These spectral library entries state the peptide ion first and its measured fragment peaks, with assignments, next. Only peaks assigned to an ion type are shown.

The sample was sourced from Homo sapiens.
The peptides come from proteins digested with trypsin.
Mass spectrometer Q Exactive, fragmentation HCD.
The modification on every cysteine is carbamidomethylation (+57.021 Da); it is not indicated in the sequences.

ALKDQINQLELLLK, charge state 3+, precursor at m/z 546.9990
129.1023=100 (y1-H2O)
130.0862=30 (y1-NH3)
147.1128=68 (y1)
157.1335=63 (a2)
185.1280=19 (b2)
242.1854=9 (y2-H2O)
260.1968=38 (y2)
356.2206=28 (int LEL)
373.2817=19 (y3)
469.3002=9 (int LELL)
486.3656=16 (y4)
556.3083=24 (b5)
615.4110=23 (y5)
728.4908=24 (y6)
970.5892=6 (y8)
Posterior probability: 0.99